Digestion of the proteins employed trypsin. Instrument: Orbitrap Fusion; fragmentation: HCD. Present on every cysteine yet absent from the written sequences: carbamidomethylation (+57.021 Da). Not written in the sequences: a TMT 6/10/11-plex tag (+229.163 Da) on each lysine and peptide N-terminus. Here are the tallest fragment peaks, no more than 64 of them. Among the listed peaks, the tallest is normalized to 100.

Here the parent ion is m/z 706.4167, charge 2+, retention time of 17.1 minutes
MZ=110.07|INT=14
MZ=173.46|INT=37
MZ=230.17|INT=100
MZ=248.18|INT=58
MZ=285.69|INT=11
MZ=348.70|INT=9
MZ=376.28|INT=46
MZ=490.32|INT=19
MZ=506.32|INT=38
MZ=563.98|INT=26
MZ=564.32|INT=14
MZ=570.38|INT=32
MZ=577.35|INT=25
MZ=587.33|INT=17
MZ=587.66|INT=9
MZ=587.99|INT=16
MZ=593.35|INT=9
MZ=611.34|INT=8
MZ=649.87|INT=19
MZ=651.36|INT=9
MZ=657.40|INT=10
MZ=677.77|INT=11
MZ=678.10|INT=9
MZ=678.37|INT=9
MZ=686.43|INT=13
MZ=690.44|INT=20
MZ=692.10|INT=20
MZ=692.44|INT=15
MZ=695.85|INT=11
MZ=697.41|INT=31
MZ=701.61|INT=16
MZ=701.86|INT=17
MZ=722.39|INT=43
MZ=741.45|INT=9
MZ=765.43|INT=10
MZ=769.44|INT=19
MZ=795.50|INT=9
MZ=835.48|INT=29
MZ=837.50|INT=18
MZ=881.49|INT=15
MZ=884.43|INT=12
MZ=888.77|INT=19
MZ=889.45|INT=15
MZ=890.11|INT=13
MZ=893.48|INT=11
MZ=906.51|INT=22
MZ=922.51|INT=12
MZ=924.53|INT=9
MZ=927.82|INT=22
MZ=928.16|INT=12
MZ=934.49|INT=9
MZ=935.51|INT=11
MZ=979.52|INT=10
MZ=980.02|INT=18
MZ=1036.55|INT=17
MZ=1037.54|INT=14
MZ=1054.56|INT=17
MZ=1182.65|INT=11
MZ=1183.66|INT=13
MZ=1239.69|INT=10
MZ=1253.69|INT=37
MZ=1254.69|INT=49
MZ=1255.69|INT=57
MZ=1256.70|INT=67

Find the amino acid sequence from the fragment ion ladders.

Precursor neutral mass is 1410.819 Da (m/z 706.4167, charge state 2+).

y ions, from the C-terminus, starting at water plus a proton (19.018):
y1 376.28: +357.26 = K(+229.16)
y2 490.32: +114.04 = N
y3 577.35: +87.03 = S
y4 690.44: +113.09 = L/I
y6 906.51: +216.07 = a gap, perhaps D + T, or E + S
The last y ion falls 505.32 short of MH+, which corresponds to a gap, perhaps L/I + Y, after taking off the terminal +229.16

b series, N-terminal end first, starting from the mass of a proton (1.007):
b2 506.32: +505.31 = a gap, perhaps L/I + Y, after taking off the terminal +229.16
b3 593.35: +87.03 = S
b4 722.39: +129.04 = E
b5 835.48: +113.09 = L/I
b6 922.51: +87.03 = S
b7 1036.55: +114.04 = N
The whole peptide (MH+ - H2O) lies 357.27 above the last b ion, matching K(+229.16)

Result: [505.31 Da]SELSNK, incomplete where a mass is shown. L stands for leucine or isoleucine, which have the same mass.

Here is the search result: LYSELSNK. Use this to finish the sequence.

The gap of 505.31 is [TMT6plex]-LY, calculated 505.310.
Whole peptide: calculated 1410.812 Da, measured 1410.819.

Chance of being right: 0.99
What each peak is: 230.17 = whole tag | 376.28 = y1 | 490.32 = y2 | 506.32 = b2 | 577.35 = y3 | 593.35 = b3 | 690.44 = y4 | 697.41 = prec-H2O 2+ | 722.39 = b4 | 835.48 = b5 | 906.51 = y6 | 922.51 = b6 | 1036.55 = b7